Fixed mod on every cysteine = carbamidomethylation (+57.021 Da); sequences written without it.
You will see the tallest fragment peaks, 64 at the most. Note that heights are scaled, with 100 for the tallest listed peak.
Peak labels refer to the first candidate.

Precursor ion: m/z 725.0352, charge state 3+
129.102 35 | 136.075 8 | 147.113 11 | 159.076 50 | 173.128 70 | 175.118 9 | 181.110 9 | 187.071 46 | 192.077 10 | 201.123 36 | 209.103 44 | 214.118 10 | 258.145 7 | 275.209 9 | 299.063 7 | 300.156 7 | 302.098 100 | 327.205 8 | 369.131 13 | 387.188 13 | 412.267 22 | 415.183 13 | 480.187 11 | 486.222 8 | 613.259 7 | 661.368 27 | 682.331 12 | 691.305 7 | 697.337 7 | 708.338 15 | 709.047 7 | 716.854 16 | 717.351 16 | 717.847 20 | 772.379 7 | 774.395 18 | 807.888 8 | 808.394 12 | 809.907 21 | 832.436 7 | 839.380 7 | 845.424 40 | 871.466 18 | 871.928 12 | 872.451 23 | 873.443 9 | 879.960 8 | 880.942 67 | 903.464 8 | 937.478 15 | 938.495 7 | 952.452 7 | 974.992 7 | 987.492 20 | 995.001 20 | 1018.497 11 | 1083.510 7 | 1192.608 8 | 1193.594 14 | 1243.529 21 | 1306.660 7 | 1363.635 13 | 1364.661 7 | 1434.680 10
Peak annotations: none made
Best hit: no peptide assigned

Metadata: Taxonomy: Dicentrarchus labrax. The digesting enzyme was trypsin. Spectra were acquired on Orbitrap Exploris 480.